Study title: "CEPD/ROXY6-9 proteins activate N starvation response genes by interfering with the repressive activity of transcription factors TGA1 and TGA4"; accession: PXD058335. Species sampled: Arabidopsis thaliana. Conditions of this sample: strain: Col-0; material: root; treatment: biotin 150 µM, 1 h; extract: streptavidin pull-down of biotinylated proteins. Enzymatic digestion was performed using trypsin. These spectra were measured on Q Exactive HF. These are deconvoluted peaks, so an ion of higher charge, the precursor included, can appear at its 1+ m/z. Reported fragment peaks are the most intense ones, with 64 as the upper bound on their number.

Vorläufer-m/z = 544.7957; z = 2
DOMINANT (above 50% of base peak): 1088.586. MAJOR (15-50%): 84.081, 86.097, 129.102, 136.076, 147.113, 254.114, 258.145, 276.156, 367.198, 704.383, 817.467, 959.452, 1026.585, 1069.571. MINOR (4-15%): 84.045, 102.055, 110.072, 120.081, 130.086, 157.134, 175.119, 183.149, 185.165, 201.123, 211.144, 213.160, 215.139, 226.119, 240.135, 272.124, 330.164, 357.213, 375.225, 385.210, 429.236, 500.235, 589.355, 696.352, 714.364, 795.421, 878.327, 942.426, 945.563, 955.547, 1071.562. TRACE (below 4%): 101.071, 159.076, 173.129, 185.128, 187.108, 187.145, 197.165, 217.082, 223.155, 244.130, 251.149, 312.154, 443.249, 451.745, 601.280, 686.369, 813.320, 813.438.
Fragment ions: 147.113 (y_1 +K), 276.156 (y_2 +E), 375.225 (y_3 +V), 589.355 (y_5 +TL), 704.383 (y_6 +D), 817.467 (y_7 +L), 945.563 (y_8 +K), 272.124 (b_2 +(+27.99)-DK), 385.210 (b_3 +L), 500.235 (b_4 +D), 601.280 (b_5 +T), 714.364 (b_6 +L), 813.438 (b_7 +V), 129.102 (y_1-H2O), 130.086 (y_1-NH3), 258.145 (y_2-H2O), 686.369 (y_6-H2O), 254.114 (b_2-H2O), 367.198 (b_3-H2O), 696.352 (b_6-H2O), 795.421 (b_7-H2O), 244.130 (a_2), 357.213 (a_3), 1088.586 (parent), 185.165 (int LV-CO), 187.145 (int TL-CO), 213.160 (int LV), 215.139 (int TL), 217.082 (int DT), 312.154 (int LDT-H2O), 330.164 (int LDT), 429.236 (int DTLV), 443.249 (int LDTL), 84.045 (E-H2O immonium), 84.081 (K-NH3 immonium), 86.097 (L/I immonium), 102.055 (E immonium)
Match: (+27.99)-DKLDTLVEK
Posterior probability: 85%
Also possible: another sequence or form - 15%
Formula: C47H81N11O18; Precursor mass error: +0.7 ppm; Explained intensity: 73%; Bond coverage: 8 of 8; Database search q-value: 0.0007; Observed mass: 1087.577 Da